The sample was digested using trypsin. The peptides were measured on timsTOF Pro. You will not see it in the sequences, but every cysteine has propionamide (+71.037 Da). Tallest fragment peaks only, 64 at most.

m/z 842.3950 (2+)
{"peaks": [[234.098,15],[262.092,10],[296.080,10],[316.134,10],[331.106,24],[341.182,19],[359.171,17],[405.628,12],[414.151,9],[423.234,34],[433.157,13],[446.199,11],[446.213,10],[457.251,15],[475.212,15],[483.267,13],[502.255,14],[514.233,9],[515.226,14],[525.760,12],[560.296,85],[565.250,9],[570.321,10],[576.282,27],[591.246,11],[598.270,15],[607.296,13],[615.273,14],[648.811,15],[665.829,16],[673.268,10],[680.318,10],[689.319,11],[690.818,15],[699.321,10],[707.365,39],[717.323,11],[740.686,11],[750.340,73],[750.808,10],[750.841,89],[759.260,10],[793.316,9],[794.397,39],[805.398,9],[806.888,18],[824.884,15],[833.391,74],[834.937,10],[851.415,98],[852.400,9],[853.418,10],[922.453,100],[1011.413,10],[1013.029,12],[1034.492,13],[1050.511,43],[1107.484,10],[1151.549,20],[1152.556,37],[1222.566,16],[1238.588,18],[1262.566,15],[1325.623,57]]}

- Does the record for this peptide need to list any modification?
  No modifications to list.

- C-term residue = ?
  It is arginine (R).

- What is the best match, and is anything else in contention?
  #1 AICSSTQAGSFHFTR | secure

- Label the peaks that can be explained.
  359.171 -> b3 | 423.234 -> y3 | 446.213 -> b4 | 515.226 -> b5-H2O | 525.760 -> y9^2 | 560.296 -> y4 | 576.282 -> y10^2 | 707.365 -> y5 | 750.340 -> y13^2 | 750.841 -> y13^2 13C | 794.397 -> y6 | 806.888 -> y14^2 | 833.391 -> b8 | 851.415 -> y7 | 922.453 -> y8 | 1050.511 -> y9 | 1107.484 -> b11-NH3 | 1151.549 -> y10 | 1238.588 -> y11 | 1325.623 -> y12